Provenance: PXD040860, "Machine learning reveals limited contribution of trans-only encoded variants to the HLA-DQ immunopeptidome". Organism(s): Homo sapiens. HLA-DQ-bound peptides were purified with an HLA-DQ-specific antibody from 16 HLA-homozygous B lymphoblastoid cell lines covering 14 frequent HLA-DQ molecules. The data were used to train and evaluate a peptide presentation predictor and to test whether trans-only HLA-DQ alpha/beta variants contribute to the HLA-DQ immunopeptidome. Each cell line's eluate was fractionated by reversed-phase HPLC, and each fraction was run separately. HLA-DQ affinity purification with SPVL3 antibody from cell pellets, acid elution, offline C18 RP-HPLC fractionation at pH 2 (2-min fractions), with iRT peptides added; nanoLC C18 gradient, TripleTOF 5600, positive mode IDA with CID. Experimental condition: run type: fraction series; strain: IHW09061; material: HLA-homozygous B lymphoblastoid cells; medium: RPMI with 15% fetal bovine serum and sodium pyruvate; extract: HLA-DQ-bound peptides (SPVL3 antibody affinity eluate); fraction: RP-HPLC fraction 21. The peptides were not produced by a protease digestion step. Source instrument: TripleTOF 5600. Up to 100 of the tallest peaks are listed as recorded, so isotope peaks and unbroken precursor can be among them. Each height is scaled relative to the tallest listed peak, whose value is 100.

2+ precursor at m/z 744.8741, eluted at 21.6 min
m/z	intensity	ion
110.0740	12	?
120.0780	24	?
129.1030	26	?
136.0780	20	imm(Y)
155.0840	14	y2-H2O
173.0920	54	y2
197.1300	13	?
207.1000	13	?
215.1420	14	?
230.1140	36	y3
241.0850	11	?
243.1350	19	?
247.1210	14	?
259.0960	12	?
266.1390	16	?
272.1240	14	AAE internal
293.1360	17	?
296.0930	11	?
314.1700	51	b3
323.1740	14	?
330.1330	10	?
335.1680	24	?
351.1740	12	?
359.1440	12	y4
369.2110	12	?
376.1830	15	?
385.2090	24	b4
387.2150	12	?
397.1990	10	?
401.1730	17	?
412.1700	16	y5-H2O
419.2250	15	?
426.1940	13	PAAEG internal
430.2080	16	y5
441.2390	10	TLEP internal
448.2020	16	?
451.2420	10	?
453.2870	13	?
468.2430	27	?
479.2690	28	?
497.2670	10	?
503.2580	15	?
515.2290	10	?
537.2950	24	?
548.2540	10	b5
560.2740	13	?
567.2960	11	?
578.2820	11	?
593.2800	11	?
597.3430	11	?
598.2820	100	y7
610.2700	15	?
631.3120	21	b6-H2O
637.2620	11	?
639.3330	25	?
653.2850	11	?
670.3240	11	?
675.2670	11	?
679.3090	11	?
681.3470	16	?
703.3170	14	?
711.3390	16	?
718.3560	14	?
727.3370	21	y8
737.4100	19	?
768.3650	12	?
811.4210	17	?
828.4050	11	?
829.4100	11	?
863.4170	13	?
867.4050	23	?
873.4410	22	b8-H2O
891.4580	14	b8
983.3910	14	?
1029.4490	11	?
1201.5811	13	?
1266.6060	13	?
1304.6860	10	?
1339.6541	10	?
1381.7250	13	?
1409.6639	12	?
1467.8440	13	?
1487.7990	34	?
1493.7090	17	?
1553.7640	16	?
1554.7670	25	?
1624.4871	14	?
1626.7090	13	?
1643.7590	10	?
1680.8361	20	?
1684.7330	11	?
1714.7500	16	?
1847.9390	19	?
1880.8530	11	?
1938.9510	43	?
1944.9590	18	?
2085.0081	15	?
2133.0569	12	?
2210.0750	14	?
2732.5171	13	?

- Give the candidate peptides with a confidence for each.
  1) AELAYTLEPAAEGPG, almost certain

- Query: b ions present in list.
  b3, b4, b5 and b8.